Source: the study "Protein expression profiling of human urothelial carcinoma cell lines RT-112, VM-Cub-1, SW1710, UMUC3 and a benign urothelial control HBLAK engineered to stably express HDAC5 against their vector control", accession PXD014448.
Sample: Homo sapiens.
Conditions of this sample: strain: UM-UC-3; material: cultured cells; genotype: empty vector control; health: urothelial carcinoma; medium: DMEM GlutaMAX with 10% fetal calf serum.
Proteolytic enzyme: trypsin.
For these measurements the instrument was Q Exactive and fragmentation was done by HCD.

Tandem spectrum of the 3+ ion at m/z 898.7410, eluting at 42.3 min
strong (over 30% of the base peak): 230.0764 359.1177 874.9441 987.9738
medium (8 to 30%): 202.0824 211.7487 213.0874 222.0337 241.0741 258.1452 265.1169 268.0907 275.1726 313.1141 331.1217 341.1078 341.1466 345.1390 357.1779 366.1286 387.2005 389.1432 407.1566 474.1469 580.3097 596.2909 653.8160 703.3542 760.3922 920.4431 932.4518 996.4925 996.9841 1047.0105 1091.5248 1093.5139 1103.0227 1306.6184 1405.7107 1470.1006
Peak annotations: 275.1726 = y2 +QK, 580.3097 = y5 +GTF, 920.4431 = y9, 1306.6184 = y12 +ETR, 653.8160 = y12²⁺, 1405.7107 = y13 +V, 703.3542 = y13²⁺, 874.9441 = y16²⁺ +TEL, 932.4518 = y17²⁺ +D, 996.4925 = y18²⁺ +Q, 1047.0105 = y19²⁺ +T, 230.0764 = b2 +[Carbamidomethyl]-DG, 359.1177 = b3 +E, 474.1469 = b4 +D, 258.1452 = y2-NH3, 987.9738 = y18-NH3²⁺, 341.1078 = b3-H2O, 202.0824 = a2, 331.1217 = a3, 341.1466 = int(PAGD), 345.1390 = int(DQT), 387.2005 = int(ETR)
Assignment: [Carbamidomethyl]-DGEDQTQDTELVETRPAGDGTFQK
Est. probability: 75%